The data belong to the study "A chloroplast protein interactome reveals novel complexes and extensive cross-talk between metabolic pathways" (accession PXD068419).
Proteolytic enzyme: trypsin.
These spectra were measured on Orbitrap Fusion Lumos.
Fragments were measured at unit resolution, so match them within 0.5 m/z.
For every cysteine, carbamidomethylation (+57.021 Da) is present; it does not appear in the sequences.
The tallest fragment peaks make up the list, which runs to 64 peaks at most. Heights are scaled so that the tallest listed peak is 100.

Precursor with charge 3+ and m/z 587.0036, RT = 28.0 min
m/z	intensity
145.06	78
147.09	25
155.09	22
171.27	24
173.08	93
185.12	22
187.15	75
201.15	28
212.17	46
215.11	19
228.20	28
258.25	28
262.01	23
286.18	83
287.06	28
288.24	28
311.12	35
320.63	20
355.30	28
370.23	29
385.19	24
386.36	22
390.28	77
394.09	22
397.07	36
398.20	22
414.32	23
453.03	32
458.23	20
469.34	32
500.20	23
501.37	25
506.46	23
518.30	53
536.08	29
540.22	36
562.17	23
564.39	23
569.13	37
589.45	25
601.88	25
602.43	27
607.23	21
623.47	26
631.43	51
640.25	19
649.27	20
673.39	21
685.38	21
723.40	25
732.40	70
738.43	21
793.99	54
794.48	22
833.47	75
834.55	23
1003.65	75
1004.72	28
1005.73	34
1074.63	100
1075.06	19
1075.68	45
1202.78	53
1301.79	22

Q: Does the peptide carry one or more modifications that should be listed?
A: The answer is no.

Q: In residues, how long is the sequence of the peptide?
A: Length: 18 residues.

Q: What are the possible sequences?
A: ATGEVVKAGITTLQSGVK
How sure: 0.99

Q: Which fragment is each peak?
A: 145.06 a2, 147.09 y1, 155.09 b2-H2O, 173.08 b2, 228.20 y2-H2O, 286.18 y3-NH3, 390.28 y4, 458.23 b5, 501.37 y5-NH3, 518.30 y5, 601.88 y12++, 631.43 y6, 685.38 b7 or b14++, 732.40 y7, 738.43 b8-H2O, 793.99 y16++, 833.47 y8, 834.55 y8 iso1, 1003.65 y10, 1004.72 y10 iso1, 1074.63 y11, 1202.78 y12, 1301.79 y13